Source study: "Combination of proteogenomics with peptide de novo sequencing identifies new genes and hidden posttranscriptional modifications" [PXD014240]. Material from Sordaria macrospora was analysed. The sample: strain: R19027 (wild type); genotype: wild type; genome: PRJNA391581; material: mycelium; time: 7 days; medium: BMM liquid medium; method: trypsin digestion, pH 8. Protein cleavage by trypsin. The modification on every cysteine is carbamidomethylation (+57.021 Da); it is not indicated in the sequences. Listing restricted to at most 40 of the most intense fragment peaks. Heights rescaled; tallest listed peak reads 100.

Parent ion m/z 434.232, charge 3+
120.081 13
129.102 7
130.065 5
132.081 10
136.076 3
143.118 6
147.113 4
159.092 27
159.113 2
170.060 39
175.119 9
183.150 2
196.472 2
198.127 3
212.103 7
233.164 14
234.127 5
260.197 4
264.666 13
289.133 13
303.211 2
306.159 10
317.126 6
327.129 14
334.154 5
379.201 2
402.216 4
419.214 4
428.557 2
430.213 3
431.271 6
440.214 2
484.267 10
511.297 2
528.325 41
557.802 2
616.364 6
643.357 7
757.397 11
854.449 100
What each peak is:
F immonium: 120.081
W immonium: 159.092
y1: 175.119
internal-PN: 212.103
y4++: 264.666
y2: 303.211
a2: 306.159
internal-PND: 327.129
b2: 334.154
y6++: 379.201
y7-NH3++: 419.214
prec-NH3+++: 428.557
y3: 431.271
internal-LPND: 440.214
y8++: 484.267
y4-NH3: 511.297
y4: 528.325
y9++: 557.802
y5: 643.357
y6: 757.397
y7: 854.449
Possible identities:
#1 WFLPNDPQKR, secure
Modified residues: none
Formula: C61H89N17O15
Calculated mass: 1299.6724 Da
Explained intensity: 67%
Bonds covered: 9 of 9
Protein: Rhodanese domain-containing protein (SMACR_07393, A0A8S8ZGU9)
Protein positions: 62-71
Observed mass: 1299.674 Da
Residues whose order the peaks leave open: none